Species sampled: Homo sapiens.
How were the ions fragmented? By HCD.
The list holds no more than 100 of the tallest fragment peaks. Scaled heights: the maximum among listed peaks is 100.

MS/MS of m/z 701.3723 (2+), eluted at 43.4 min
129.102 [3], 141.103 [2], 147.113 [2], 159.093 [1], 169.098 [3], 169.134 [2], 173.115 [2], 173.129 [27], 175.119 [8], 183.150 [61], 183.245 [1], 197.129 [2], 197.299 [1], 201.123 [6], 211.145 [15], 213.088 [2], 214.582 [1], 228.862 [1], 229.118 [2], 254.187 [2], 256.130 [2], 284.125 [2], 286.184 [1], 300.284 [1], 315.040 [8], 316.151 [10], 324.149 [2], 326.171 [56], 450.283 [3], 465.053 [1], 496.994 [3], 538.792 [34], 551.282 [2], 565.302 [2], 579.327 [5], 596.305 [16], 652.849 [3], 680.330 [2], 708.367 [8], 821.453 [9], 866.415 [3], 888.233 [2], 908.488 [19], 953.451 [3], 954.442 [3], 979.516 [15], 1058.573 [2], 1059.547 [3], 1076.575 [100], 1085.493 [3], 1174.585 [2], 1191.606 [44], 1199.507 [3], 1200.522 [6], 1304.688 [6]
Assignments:
175.12: y(1)
450.28: y(3)
579.33: y(4)
708.37: y(5)
821.45: y(6)
908.49: y(7)
979.52: y(8)
1076.58: y(9)
538.79: y(9)²⁺
1191.61: y(10)
596.31: y(10)²⁺
1304.69: y(11)
652.85: y(11)²⁺
211.15: b(2)
326.17: b(3)
1058.57: y(9)-H2O
1059.55: y(9)-NH3
1174.59: y(10)-NH3
183.15: a(2)
141.10: int. PA-CO
169.10: int. PA
173.13: int. SL-CO
201.12: int. SL
213.09: int. DP
229.12: int. ID
256.13: int. PAS
284.13: int. DPA
Proposed peptide: PIDPASLEEFKR
Chance of being right: 99%
Modified residues: none; Elemental formula: C63H100N16O20; Explained intensity: 86%; Bonds covered: 10 of 11; Organism: Homo sapiens; Neutral mass: 1400.730 Da